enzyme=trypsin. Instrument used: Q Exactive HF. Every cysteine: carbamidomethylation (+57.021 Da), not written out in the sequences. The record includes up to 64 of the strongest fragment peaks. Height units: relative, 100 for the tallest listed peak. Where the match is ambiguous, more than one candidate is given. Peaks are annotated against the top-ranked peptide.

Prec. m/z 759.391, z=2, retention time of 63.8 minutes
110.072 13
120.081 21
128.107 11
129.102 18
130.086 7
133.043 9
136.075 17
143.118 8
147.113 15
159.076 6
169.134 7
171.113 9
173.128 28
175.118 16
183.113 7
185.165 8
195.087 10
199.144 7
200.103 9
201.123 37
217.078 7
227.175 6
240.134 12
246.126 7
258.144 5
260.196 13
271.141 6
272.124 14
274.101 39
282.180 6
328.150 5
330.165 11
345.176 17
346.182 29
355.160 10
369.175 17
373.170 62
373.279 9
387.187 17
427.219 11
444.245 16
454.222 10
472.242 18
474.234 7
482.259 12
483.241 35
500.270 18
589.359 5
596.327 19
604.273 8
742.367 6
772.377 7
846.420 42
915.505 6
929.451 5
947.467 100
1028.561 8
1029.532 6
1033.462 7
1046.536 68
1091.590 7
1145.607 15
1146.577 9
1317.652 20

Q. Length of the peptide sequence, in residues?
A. Its length is 15 residues.

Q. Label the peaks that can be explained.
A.
mz,ion
110.07,imm(H)
136.08,imm(Y)
159.08,int TG
173.13,a2
175.12,y1
183.11,b2-H2O
195.09,int HG
199.14,int VV
201.12,b2
240.13,b3-H2O
258.14,b3
272.12,int GDV
274.10,int TGD
345.18,a4
346.18,y4
355.16,b4-H2O
373.17,b4
444.25,a5
472.24,b5
474.23,y9 2+
483.24,y5
596.33,y6
742.37,y7-NH3
846.42,y8
929.45,y9-H2O
947.47,y9
1046.54,y10
1145.61,y11
1317.65,y13

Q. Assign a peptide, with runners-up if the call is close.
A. VTGDVVTSYIHGGGR
Estimated confidence: confident

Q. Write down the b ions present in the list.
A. b2, b3, b4 and b5.